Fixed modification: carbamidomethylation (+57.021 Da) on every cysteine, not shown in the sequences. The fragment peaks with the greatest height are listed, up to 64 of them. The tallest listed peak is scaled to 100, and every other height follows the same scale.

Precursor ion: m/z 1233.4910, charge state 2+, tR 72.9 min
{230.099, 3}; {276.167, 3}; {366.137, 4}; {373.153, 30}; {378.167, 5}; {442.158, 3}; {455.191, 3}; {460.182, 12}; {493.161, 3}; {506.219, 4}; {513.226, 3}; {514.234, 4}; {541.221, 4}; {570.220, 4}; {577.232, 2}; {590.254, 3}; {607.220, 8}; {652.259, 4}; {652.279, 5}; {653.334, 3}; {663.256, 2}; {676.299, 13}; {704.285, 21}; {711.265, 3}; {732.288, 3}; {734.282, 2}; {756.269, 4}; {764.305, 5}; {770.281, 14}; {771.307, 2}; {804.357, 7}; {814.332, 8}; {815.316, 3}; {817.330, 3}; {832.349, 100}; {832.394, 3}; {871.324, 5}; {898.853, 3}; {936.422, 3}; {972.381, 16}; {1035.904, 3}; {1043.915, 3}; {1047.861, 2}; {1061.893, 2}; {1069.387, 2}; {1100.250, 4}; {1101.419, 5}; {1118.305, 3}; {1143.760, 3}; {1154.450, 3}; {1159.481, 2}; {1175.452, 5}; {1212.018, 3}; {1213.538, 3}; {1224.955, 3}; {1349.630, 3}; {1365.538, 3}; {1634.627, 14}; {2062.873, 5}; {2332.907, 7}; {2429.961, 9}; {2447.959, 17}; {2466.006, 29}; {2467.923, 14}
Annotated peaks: 373.153 [y(3) +PCP], 460.182 [y(4) +S], 607.220 [y(5) +M(+15.99)], 770.281 [y(6) +Y], 871.324 [y(7) +T], 972.381 [y(8) +T], 1101.419 [y(9) +E], 1634.627 [y(14)], 378.167 [b(3) +VYD], 541.221 [b(4) +Y], 704.285 [b(5) +Y], 832.349 [b(6) +Q], 1365.538 [b(11)], 814.332 [b(6)-H2O], 815.316 [b(6)-NH3], 2332.907 [b(19)-H2O], 676.299 [a(5)], 804.357 [a(6)], 442.158 [internal YDY], 455.191 [internal YYQ], 570.220 [internal DYYQ], 663.256 [internal PSDSFE]
Best hit: VYDYYQPSDSFETTYM(+15.99)SPCP (0.99)
Chemical formula: C110H148N22O39S2
Theoretical neutral mass: 2464.9715 Da
Precursor error: -1.7 ppm
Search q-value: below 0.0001
Protein: Alpha-2-macroglobulin-like (LOC113048781, A0A6P6K2K7)
Measured neutral mass: 2464.967 Da
Order not fixed by the main ion series: V1-D3, P7-F11, P18-P20

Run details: Protease used: trypsin. Which instrument? timsTOF Pro.